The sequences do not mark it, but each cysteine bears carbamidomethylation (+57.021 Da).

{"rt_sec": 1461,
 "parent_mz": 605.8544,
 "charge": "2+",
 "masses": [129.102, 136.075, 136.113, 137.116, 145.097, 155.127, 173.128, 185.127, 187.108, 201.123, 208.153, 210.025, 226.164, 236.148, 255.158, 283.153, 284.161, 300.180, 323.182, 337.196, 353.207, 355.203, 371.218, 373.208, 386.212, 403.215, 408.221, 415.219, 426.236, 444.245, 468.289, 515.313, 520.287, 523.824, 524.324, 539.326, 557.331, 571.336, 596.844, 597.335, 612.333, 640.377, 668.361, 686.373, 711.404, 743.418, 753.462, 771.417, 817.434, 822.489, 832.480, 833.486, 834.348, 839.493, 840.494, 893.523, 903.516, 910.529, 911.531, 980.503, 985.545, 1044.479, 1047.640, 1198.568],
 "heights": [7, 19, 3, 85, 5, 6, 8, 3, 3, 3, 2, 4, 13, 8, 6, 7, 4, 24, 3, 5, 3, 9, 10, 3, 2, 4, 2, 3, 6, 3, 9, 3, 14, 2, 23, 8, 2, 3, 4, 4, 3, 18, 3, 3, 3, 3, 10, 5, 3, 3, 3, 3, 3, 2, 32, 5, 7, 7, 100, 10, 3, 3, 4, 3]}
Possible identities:
  YK[Label:13C(6)15N(2)]ASITALEAK[Label:13C(6)15N(2)] (near certain, 99%)
Modifications: a heavy SILAC label on K2 and a heavy SILAC label on K11 | Chemical formula: C42[13C]12H91N9[15N]4O17 | Theoretical neutral mass: 1209.6940 Da | Precursor mass error: +0.2 ppm | Bonds covered: 10 of 10 | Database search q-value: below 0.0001 | From protein: Myosin-9 (MYH9, P35579) | Position in protein: 1805-1815 | Species: Homo sapiens | Precursor neutral mass: 1209.694 Da
Fragment ions:
y1	155.127
y2	226.164
y3	355.203
y4	468.289
y5	539.326
y6	640.377
y7	753.462
y8	840.494
y9	911.531
y10	1047.640
y10++	524.324
b2	300.180
b3	371.218
b5	571.336
b7	743.418
b9	985.545
y1-H2O	137.116
y2-H2O	208.153
y3-H2O	337.196
y8-H2O	822.489
y9-H2O	893.523
y10-H2O++	515.313
b2-NH3	283.153
b3-H2O	353.207
b10-NH3++	520.287
precursor-H2O++	596.844
int. SI-CO	173.128
int. AL	185.127
int. SI	201.123
int. ASIT	373.208
int. TALE	415.219
imm Y	136.075

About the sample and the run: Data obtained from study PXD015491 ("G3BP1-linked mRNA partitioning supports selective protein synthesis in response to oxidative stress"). Species: Homo sapiens. The study asks how the stress granule nucleator G3BP1 partitions mRNAs and proteins under arsenite-induced oxidative stress in prostate cancer PC-3 cells. For proteomics, APEX proximity labelling compared heavy SILAC cells expressing APEX-G3BP1 with light SILAC cells expressing empty APEX vector, with or without arsenite. Biotinylated proteins were pulled down with streptavidin and the light and heavy samples were mixed per run. Recorded for this sample: strain: PC-3; material: cells; extract: streptavidin pull-down of APEX-biotinylated proteins; silac mix: light empty-vector APEX control and heavy APEX-G3BP1. Enzymatic digestion was performed using trypsin. Fragmentation by HCD; spectra measured on Orbitrap Fusion Lumos.